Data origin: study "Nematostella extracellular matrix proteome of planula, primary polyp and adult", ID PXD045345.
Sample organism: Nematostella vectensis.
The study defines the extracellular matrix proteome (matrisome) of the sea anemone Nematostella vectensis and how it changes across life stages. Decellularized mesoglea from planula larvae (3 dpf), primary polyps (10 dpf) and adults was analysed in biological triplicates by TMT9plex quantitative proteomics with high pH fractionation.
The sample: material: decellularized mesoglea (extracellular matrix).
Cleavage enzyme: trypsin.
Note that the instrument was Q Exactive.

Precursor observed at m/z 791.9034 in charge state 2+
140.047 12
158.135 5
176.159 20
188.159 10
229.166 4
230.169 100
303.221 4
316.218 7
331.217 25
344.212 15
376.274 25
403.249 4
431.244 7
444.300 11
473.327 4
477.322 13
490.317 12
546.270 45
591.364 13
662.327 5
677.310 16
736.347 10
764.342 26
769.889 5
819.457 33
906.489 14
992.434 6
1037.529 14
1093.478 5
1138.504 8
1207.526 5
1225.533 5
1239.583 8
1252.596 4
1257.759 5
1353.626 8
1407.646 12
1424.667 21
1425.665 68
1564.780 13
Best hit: [TMT6plex]-NSDMSPMTNK[TMT6plex]
Confidence in the match: 0.99
Alternative assignments: none found
Modified residues: a TMT 6/10/11-plex tag on the N-terminus and a TMT 6/10/11-plex tag on K10; Chemical formula: C59[13C]8H113N15[15N]2O22S2; Theoretical neutral mass: 1581.7897 Da; Cleavages seen: 8 of 9; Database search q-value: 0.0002; Source protein: Uncharacterized protein (NEMVEDRAFT_v1g78945, A7RES5); Location: 268-277; Order taken from the database: P6-M7
Fragment assignments: 230.169 whole tag, 316.218 a1, 344.212 b1, 376.274 y1, 403.249 a2, 431.244 b2, 490.317 y2, 546.270 b3, 591.364 y3, 677.310 b4, 736.347 a5, 764.342 b5, 819.457 y5, 906.489 y6, 992.434 b7, 1037.529 y7, 1093.478 b8, 1207.526 b9, 1239.583 y9